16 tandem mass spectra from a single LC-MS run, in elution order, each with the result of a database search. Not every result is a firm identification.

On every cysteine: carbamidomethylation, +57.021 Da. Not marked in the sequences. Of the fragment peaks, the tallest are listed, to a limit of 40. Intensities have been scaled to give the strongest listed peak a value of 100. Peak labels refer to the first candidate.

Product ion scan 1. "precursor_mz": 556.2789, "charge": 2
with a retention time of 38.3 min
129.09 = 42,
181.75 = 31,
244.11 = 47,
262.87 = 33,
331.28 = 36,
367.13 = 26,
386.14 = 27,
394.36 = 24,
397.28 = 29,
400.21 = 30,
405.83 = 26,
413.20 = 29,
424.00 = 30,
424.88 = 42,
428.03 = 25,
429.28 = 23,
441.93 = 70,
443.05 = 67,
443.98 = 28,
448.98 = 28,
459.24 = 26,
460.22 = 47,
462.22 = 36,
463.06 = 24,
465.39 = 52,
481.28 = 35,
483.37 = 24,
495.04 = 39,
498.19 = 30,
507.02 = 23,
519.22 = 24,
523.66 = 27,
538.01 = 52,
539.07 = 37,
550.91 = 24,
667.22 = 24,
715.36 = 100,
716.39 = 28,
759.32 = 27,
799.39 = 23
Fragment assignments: 331.28 = y3, 519.22 = y5, 715.36 = y7, 397.28 = b3, 129.09 = y1-H2O, 799.39 = y8-NH3, 483.37 = b9(2+) or y9-H2O(2+), 716.39 = y7 isotope
Leading candidate: KS[Phospho]TPVSTPSK (tentative); or KST[Phospho]PVSTPSK (tentative)
Species: Saccharomyces cerevisiae

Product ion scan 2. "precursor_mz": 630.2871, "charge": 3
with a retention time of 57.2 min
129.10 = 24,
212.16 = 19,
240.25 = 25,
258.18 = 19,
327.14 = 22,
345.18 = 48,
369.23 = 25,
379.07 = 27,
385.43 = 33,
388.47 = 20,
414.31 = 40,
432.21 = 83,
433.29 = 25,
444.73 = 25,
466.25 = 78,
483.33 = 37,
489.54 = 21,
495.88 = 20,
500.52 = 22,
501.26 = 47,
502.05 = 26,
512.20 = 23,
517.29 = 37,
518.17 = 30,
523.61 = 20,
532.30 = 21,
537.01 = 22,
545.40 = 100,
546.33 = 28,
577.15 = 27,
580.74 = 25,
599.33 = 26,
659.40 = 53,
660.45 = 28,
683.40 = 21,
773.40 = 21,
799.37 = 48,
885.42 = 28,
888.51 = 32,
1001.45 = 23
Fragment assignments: 345.18 = y3, 512.20 = y4, 599.33 = y5, 799.37 = y7, 1001.45 = y9, 501.26 = y9(2+), 432.21 = b4, 545.40 = b5, 659.40 = b6, 773.40 = b7, 888.51 = b8, 444.73 = b8(2+), 414.31 = y4-H3PO4, 537.01 = b10-H2O(2+), 129.10 = a1 or y1-H2O, 433.29 = b4 isotope, 546.33 = b5 isotope, 660.45 = b6 isotope
Leading candidate: RSSTINNDSDSLSS[Phospho]PTK (good); or RSSTINNDSDSLS[Phospho]SPTK (speculative)
Molecular formula: C71H122N23O35P; Species: Saccharomyces cerevisiae

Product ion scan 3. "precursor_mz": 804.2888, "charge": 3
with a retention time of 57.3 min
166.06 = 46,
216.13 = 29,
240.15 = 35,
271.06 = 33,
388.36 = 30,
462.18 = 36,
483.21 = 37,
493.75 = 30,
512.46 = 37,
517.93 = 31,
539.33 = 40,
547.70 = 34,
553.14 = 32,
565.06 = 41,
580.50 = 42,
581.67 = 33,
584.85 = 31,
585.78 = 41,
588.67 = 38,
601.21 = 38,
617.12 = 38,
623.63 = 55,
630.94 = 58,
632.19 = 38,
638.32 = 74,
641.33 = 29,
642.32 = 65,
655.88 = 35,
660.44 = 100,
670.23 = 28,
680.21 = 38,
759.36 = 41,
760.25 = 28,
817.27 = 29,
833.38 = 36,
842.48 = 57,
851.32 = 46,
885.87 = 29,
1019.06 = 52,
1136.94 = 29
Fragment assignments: 388.36 = y6(2+), 660.44 = y11(2+), 539.33 = y13(3+), 216.13 = a2, 632.19 = b11(2+) or y10(2+)
Leading candidate: ENSNS[Phospho]PSS[Phospho]EGNEEDEAEDRR (tentative); or ENS[Phospho]NSPSS[Phospho]EGNEEDEAEDRR (speculative); or ENSNSPS[Phospho]S[Phospho]EGNEEDEAEDRR (speculative); or ENS[Phospho]NS[Phospho]PSSEGNEEDEAEDRR (speculative)
Species: Saccharomyces cerevisiae

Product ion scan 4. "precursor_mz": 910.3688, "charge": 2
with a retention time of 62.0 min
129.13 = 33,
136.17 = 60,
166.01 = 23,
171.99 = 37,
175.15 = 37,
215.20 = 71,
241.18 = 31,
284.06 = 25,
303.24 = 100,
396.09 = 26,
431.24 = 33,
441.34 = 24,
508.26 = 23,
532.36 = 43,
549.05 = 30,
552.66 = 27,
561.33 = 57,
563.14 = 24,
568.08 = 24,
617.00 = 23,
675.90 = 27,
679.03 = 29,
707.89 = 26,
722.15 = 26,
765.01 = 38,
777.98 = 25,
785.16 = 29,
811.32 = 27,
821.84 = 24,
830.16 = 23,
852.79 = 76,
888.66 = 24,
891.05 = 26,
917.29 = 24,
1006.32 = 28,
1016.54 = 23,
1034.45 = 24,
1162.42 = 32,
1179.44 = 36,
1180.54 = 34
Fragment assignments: 175.15 = y1, 303.24 = y2, 532.36 = y4, 508.26 = y8(2+), 1006.32 = b9, 917.29 = y8-H3PO4, 1179.44 = y10-H3PO4, 396.09 = b4-H2O, 215.20 = a2, 1180.54 = y10-H3PO4 isotope
Leading candidate: EINGEFDNSS[Phospho]DNDKR (tentative); or EINGEFDNS[Phospho]SDNDKR (speculative)
Species: Saccharomyces cerevisiae

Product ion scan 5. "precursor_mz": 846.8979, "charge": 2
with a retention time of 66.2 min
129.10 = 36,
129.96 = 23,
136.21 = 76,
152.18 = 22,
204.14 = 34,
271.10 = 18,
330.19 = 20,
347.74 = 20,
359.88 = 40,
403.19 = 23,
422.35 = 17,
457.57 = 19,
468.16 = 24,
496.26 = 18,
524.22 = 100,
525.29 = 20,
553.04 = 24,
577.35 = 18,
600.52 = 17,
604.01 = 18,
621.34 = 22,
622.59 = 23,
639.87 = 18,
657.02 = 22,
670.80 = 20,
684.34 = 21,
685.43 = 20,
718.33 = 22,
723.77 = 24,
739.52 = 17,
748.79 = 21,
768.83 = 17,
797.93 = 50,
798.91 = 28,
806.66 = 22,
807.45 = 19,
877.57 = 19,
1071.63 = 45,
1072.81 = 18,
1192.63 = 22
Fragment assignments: 204.14 = y2, 403.19 = y4, 877.57 = y8, 1071.63 = y10, 271.10 = b2, 129.10 = y1-H2O, 524.22 = b5-H3PO4, 621.34 = b6-H3PO4, 718.33 = b7-H3PO4, 359.88 = b7-H3PO4(2+), 1192.63 = b11-H3PO4, 797.93 = prec-H3PO4(2+), 136.21 = immonium Y, 525.29 = b5-H3PO4 isotope, 1072.81 = y10 isotope
Leading candidate: NRS[Phospho]PSPPPVYDAQGK (tentative); or NRSPS[Phospho]PPPVYDAQGK (tentative)
Species: Saccharomyces cerevisiae

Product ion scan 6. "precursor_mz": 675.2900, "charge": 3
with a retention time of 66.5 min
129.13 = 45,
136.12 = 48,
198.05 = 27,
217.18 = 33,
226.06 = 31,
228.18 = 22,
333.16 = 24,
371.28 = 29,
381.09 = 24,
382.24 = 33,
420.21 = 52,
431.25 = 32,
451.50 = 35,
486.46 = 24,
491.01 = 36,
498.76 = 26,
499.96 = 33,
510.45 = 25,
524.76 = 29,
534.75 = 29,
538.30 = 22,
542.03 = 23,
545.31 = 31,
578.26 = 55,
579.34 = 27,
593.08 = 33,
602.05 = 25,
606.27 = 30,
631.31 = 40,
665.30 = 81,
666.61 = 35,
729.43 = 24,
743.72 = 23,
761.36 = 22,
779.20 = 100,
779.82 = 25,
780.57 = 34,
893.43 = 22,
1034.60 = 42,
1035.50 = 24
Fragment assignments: 333.16 = y3, 420.21 = y4, 578.26 = y6, 665.30 = y7, 779.20 = y8, 761.36 = y8-H2O, 198.05 = b2-H3PO4, 382.24 = b4-H3PO4, 631.31 = b12-H3PO4(2+), 579.34 = y6 isotope
Leading candidate: S[Phospho]KPSS[Phospho]PTATDINSSASASR (tentative); or SKPS[Phospho]S[Phospho]PTATDINSSASASR (speculative); or S[Phospho]KPSSPTAT[Phospho]DINSSASASR (speculative); or S[Phospho]KPSSPT[Phospho]ATDINSSASASR (speculative)

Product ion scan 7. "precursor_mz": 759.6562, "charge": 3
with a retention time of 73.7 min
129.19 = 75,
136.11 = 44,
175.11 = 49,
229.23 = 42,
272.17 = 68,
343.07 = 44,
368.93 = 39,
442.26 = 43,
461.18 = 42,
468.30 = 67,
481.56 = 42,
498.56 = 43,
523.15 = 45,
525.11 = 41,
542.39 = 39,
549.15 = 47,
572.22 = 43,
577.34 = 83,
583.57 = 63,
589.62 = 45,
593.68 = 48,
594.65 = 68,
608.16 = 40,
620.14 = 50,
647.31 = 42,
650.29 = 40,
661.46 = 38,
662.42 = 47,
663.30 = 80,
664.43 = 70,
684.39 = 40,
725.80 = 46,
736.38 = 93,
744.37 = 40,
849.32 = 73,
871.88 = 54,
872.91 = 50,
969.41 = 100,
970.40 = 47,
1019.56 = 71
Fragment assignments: nothing assigned
Leading candidate: no confident match

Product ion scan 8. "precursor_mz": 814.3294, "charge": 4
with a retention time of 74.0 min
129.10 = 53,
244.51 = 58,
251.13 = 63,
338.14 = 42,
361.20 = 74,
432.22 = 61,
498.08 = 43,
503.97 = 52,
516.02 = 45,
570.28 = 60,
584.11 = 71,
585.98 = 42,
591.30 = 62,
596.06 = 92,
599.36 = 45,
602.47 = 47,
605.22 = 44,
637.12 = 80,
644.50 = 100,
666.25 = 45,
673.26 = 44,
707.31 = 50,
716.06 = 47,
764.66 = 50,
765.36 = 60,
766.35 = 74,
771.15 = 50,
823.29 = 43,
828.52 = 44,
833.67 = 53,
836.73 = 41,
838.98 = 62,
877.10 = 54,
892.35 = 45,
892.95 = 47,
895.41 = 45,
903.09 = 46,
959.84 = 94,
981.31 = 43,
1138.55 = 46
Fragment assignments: nothing assigned
Leading candidate: no peptide assigned

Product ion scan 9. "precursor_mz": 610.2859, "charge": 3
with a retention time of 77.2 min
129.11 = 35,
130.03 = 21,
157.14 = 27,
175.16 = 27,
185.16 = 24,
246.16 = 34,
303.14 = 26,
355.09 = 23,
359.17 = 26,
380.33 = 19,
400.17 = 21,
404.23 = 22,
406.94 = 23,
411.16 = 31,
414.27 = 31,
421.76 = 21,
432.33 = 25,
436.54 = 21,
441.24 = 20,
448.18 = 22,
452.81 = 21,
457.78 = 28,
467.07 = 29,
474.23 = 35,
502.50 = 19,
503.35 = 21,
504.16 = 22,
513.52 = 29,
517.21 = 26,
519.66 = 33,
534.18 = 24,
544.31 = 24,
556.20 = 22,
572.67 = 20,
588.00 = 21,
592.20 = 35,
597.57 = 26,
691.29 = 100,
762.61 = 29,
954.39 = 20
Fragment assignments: 175.16 = y1, 246.16 = y2, 303.14 = y3, 432.33 = y4, 503.35 = y5, 691.29 = y7, 762.61 = y8, 185.16 = b2, 954.39 = b9, 534.18 = b10(2+), 414.27 = y4-H2O, 157.14 = a2 or y1-H2O
Leading candidate: SPT[Phospho]KSSATNLAGMAEGAR (speculative); or S[Phospho]PTKSSATNLAGMAEGAR (speculative); or SPTKS[Phospho]SATNLAGMAEGAR (speculative); or SPTKSS[Phospho]ATNLAGMAEGAR (speculative)
Species: Saccharomyces cerevisiae

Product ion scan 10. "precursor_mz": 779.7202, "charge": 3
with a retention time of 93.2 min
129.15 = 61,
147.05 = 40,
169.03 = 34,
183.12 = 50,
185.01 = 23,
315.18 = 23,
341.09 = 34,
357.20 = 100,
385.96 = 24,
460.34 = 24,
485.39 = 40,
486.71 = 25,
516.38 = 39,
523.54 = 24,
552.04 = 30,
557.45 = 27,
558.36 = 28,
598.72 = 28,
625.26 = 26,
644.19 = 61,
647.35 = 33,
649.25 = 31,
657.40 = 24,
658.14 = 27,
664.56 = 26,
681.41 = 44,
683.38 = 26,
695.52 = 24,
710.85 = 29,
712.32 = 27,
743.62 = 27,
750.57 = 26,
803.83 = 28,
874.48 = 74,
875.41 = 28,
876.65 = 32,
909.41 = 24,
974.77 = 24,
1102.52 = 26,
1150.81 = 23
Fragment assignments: nothing assigned
Leading candidate: no peptide assigned

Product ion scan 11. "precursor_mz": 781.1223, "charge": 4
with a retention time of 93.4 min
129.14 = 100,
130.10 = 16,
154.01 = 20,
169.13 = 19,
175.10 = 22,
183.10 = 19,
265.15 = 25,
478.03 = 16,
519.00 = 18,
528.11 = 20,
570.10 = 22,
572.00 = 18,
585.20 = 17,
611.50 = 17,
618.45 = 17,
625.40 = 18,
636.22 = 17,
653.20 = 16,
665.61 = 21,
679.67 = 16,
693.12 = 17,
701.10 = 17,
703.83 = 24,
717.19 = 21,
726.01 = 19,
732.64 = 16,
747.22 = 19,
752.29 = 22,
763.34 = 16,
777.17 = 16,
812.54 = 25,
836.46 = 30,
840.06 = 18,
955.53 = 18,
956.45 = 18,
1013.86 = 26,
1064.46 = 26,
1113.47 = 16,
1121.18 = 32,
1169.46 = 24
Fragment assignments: 175.10 = y1, 625.40 = y5, 955.53 = y8, 528.11 = y9(2+), 611.50 = y10(2+), 752.29 = y13(2+), 265.15 = a2
Leading candidate: EYKPAPLTLAETHS[Phospho]PNAS[Phospho]VENSHTIVR (speculative); or EYKPAPLT[Phospho]LAETHSPNAS[Phospho]VENSHTIVR (speculative); or EYKPAPLTLAET[Phospho]HSPNAS[Phospho]VENSHTIVR (speculative); or EYKPAPLT[Phospho]LAETHS[Phospho]PNASVENSHTIVR (speculative)

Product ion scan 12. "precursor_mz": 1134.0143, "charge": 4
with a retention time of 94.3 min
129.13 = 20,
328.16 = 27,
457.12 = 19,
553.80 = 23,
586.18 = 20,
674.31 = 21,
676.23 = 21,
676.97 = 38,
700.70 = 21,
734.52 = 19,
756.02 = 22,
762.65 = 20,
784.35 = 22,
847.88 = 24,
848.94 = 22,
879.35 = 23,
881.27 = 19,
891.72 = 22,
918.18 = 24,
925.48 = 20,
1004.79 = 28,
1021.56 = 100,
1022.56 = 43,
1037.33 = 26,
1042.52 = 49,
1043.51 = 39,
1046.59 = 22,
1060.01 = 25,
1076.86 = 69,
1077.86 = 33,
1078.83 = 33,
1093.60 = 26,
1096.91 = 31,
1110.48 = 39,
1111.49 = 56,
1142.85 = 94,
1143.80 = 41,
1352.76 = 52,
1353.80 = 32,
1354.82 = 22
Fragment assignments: 674.31 = y6, 1021.56 = y9, 1352.76 = y12, 676.97 = y12(2+), 784.35 = y14(2+), 1076.86 = y20(2+), 129.13 = y1-H2O, 457.12 = b4-H3PO4, 1042.52 = b9-H3PO4, 1142.85 = b20-H3PO4(2+), 328.16 = b3-H3PO4 or y3-H2O, 1093.60 = b29(3+) or y30-H2O(3+), 1022.56 = y9 isotope, 1043.51 = b9-H3PO4 isotope, 1353.80 = y12 isotope
Leading candidate: [Acetyl]-S[Phospho]DTEKDKDVPM[Oxidation]VDSHEATEEPPTTSTNTPSFPHLAQEQAK (tentative); or [Acetyl]-SDT[Phospho]EKDKDVPM[Oxidation]VDSHEATEEPPTTSTNTPSFPHLAQEQAK (speculative); or [Acetyl]-SDTEKDKDVPM[Oxidation]VDS[Phospho]HEATEEPPTTSTNTPSFPHLAQEQAK (speculative)

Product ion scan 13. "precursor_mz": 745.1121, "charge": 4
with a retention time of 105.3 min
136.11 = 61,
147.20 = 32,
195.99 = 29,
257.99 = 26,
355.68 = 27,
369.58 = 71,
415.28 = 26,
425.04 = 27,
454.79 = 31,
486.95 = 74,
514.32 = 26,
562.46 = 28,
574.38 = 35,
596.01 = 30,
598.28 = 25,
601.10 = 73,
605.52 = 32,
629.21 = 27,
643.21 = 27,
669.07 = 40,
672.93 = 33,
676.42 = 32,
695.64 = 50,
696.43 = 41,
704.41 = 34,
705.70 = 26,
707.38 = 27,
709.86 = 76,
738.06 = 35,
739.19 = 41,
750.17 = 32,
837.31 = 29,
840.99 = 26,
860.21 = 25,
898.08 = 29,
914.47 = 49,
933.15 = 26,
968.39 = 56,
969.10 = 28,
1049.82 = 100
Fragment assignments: 147.20 = y1, 704.41 = y6, 914.47 = y8, 676.42 = y12(2+), 1049.82 = y19(2+), 643.21 = b11(2+), 968.39 = b17(2+) or y18(2+), 136.11 = immonium Y
Leading candidate: TS[Phospho]PVDYHYAIGDLNHGDKPITEVIDK (speculative); or TSPVDY[Phospho]HYAIGDLNHGDKPITEVIDK (speculative); or TSPVDYHY[Phospho]AIGDLNHGDKPITEVIDK (speculative); or T[Phospho]SPVDYHYAIGDLNHGDKPITEVIDK (speculative)

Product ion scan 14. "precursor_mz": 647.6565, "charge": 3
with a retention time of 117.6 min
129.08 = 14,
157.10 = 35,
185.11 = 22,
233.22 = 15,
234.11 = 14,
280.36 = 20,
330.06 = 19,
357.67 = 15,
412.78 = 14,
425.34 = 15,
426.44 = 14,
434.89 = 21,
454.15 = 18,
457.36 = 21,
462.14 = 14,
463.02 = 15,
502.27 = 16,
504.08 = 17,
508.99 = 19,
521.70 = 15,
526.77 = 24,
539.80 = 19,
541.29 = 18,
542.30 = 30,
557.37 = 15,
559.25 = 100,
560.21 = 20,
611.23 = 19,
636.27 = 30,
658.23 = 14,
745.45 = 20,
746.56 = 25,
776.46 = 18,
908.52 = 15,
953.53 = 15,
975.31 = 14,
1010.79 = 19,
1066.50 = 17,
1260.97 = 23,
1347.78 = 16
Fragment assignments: 462.14 = y4, 559.25 = y5, 280.36 = y5(2+), 658.23 = y6, 745.45 = y7, 908.52 = y8, 185.11 = b2, 129.08 = y1-H2O, 542.30 = y5-NH3, 157.10 = a2, 330.06 = y3-H2O or y6(2+), 541.29 = y5-H2O or a6, 560.21 = y5 isotope
Leading candidate: AIPSLSSS[Phospho]IPYSVPNSNK (speculative); or AIPS[Phospho]LSSSIPYSVPNSNK (speculative); or AIPSLS[Phospho]SSIPYSVPNSNK (speculative); or AIPSLSS[Phospho]SIPYSVPNSNK (speculative)
Species: Saccharomyces cerevisiae

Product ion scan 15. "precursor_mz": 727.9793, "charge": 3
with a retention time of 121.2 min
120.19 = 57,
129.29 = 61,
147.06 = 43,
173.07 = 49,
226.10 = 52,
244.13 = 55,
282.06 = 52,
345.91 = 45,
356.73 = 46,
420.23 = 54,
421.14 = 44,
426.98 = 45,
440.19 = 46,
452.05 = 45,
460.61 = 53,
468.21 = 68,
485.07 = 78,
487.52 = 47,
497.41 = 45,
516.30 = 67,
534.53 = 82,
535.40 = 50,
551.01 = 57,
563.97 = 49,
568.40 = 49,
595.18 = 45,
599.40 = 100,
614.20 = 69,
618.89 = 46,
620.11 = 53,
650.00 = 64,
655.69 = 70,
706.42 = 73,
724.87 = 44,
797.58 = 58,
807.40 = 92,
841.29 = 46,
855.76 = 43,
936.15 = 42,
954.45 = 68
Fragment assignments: nothing assigned
Leading candidate: no confident match

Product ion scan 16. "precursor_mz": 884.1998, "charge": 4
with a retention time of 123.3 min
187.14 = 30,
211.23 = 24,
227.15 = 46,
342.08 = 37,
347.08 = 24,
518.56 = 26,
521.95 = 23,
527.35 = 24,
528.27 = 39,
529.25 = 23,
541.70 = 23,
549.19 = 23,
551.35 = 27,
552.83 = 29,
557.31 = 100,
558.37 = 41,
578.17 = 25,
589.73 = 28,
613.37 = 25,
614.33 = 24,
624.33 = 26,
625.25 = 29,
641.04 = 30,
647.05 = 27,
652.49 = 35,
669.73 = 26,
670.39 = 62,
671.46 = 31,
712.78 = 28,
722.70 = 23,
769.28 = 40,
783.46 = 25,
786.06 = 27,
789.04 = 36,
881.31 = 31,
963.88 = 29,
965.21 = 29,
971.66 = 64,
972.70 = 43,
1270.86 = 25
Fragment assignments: 347.08 = y3, 557.31 = y5, 670.39 = y6, 783.46 = y7, 971.66 = y9, 1270.86 = y12, 527.35 = b9(2+), 712.78 = b13(2+), 769.28 = b14(2+), 521.95 = b10-H3PO4(2+), 578.17 = b11-H3PO4(2+), 558.37 = y5 isotope, 671.46 = y6 isotope, 972.70 = y9 isotope
Leading candidate: TSHKM[Oxidation]S[Phospho]PTSSIIGIPEDGELSGNQSTILPIVTK (tentative); or T[Phospho]SHKM[Oxidation]SPTSSIIGIPEDGELSGNQSTILPIVTK (speculative); or TSHKM[Oxidation]SPTS[Phospho]SIIGIPEDGELSGNQSTILPIVTK (speculative); or TS[Phospho]HKM[Oxidation]SPTSSIIGIPEDGELSGNQSTILPIVTK (speculative)

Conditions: Sample origin: Saccharomyces cerevisiae. The proteins had been digested by trypsin. Acquisition instrument: Orbitrap Fusion Lumos. Fragment m/z values are accurate only to about 0.5.